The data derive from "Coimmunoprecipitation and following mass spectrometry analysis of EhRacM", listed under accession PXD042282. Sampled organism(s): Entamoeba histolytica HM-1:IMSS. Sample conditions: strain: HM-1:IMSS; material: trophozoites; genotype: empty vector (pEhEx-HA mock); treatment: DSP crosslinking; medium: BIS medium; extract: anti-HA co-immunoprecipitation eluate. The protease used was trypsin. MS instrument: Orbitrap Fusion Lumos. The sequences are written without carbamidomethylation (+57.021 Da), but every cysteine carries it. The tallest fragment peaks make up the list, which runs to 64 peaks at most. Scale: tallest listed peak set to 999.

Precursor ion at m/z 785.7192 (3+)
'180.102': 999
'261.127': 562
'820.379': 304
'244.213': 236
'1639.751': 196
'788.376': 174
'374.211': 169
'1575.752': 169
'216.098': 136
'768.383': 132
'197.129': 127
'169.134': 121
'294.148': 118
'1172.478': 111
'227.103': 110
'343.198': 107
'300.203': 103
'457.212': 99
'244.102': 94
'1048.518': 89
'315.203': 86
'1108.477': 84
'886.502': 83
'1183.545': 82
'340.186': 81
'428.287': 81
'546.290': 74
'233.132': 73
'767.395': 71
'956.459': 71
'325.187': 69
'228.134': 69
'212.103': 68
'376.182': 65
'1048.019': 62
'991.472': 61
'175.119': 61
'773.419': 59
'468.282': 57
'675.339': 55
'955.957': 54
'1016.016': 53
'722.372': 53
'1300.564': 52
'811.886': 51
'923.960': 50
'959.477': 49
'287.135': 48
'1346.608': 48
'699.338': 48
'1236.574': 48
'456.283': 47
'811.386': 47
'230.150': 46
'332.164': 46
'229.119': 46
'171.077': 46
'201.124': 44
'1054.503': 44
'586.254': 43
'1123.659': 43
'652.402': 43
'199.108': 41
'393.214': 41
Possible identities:
* LM[Oxidation]LATGIPELKNEDDIEYM[Oxidation]K - firm, 99%
Modifications: oxidation on M2 and oxidation on M19 | Monoisotopic mass: 2354.1386 Da | Mass error: -1.2 ppm | Share of listed intensity explained: 50% | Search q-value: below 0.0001 | From protein: phosphatidylinositol 3-kinase (EHI_095130, C4M4S6) | Protein positions: 1063-1082 | Protein's organism: Entamoeba histolytica | Precursor neutral mass: 2354.136 Da | Stretches of unproven order: L1-M2, G6-I7, P8-L10, N12-D15, M19-K20
Ions assigned:
'180.102': 999 ?
'261.127': 562 b2
'820.379': 304 y13++
'244.213': 236 ?
'1639.751': 196 y13
'788.376': 174 y13-CH4SO++
'374.211': 169 b3
'1575.752': 169 y13-CH4SO
'216.098': 136 ?
'768.383': 132 ?
'197.129': 127 b2-CH4SO
'169.134': 121 ?
'294.148': 118 y2
'1172.478': 111 y9
'227.103': 110 ?
'343.198': 107 int. LATG
'300.203': 103 ?
'457.212': 99 y3
'244.102': 94 ?
'1048.518': 89 y18++ isotope
'315.203': 86 ?
'1108.477': 84 y9-CH4SO
'886.502': 83 ?
'1183.545': 82 ?
'340.186': 81 int. IPE
'428.287': 81 ?
'546.290': 74 b5
'233.132': 73 a2
'767.395': 71 ?
'956.459': 71 y16++ isotope
'325.187': 69 ?
'228.134': 69 ?
'212.103': 68 ?
'376.182': 65 ?
'1048.019': 62 y18++
'991.472': 61 y17++
'175.119': 61 ?
'773.419': 59 ?
'468.282': 57 int. PELK
'675.339': 55 ?
'955.957': 54 y16++
'1016.016': 53 y18-CH4SO++
'722.372': 53 ?
'1300.564': 52 y10
'811.886': 51 ?
'923.960': 50 y16-CH4SO++
'959.477': 49 y17-CH4SO++
'287.135': 48 ?
'1346.608': 48 ?
'699.338': 48 y5
'1236.574': 48 y10-CH4SO
'456.283': 47 ?
'811.386': 47 ?
'230.150': 46 y2-CH4SO
'332.164': 46 int. M[Oxidation]LA
'229.119': 46 ?
'171.077': 46 ?
'201.124': 44 ?
'1054.503': 44 ?
'586.254': 43 y4
'1123.659': 43 ?
'652.402': 43 b7-CH4SO
'199.108': 41 ?
'393.214': 41 y3-CH4SO